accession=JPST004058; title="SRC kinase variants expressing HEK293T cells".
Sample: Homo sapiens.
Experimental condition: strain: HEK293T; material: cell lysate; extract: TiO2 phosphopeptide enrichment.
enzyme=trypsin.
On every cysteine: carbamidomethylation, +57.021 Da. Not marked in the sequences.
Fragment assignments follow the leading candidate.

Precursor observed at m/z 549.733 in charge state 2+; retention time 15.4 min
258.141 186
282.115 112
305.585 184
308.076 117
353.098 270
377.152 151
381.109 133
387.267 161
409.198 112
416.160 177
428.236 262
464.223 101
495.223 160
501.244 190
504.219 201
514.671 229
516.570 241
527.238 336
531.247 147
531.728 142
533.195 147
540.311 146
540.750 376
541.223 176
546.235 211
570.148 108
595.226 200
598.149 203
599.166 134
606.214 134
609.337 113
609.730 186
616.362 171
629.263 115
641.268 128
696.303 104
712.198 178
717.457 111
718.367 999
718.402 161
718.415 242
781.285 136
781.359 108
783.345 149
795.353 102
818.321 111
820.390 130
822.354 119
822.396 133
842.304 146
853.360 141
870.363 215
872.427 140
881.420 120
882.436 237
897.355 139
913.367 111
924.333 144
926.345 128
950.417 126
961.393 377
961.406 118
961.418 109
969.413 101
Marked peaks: 718.367 -> y6 | 961.393 -> y7 | 353.098 -> a2 | 598.149 -> b4 | 712.198 -> b5 | 541.223 -> parent-NH3²⁺ | 387.267 -> y3 | 924.333 -> b7
Top hit: HY[+79.9663]GCNIVR - 0.99
Mods: phosphorylation on Y2; Matched intensity: 22%; Bond coverage: 5 of 7; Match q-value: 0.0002; From protein: tRNA (guanine(27)-N(2))-dimethyltransferase (TRMT1L, Q7Z2T5); Organism: Homo sapiens; Measured neutral mass: 1097.451 Da; Order not shown by the fragments: G3-C4, I6-V7